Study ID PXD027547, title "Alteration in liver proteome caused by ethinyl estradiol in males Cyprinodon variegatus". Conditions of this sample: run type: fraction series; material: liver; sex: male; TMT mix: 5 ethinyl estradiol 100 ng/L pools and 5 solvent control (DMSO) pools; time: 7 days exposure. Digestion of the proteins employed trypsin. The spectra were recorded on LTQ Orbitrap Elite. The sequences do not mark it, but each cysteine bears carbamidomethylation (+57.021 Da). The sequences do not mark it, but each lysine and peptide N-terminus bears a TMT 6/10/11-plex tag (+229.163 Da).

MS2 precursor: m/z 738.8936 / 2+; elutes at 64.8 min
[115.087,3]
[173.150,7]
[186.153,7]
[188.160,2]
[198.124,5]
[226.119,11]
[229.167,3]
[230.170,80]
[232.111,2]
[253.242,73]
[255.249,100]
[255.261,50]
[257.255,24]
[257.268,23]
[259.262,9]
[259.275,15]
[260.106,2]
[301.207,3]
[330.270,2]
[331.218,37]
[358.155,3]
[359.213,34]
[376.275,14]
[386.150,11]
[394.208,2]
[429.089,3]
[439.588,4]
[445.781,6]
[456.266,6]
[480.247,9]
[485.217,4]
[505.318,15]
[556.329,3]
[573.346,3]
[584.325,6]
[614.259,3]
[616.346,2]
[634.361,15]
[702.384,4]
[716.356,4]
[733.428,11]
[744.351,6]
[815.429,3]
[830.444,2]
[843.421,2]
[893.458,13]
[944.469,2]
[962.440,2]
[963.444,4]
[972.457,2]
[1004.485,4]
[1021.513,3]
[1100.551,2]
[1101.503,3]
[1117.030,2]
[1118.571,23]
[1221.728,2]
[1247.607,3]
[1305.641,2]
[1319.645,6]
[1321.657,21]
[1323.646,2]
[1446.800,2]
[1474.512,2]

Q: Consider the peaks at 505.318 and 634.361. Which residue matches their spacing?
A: The gap equals 129.043 and corresponds to glutamate (E), which has a residue mass of 129.043.

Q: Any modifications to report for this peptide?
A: Modifications to report: none.

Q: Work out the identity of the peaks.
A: 376.275: y1, 505.318: y2, 634.361: y3, 733.428: y4, 893.458: y5, 1021.513: y6, 1118.571: y7, 359.213: b1, 456.266: b2, 584.325: b3, 744.351: b4, 843.421: b5, 972.457: b6, 1101.503: b7, 616.346: y3-H2O, 1004.485: y6-NH3, 1100.551: y7-H2O, 331.218: a1, 556.329: a3, 716.356: a4, 815.429: a5, 944.469: a6, 386.150: internal PQC, 485.217: internal PQCV, 614.259: internal PQCVE, 230.170: tag ion

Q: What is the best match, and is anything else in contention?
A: EPQCVEEK [99%]

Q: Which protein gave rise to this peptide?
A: Sushi domain-containing protein (A0A3Q2CMR6), residues 79 to 86 (shared; other genes: 1).

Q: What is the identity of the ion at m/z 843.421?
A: m/z 843.421 is assigned as b5, that is, the first 5 residues (EPQCV), charge 1+.

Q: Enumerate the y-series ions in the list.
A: y1, y2, y3, y4, y5, y6 and y7.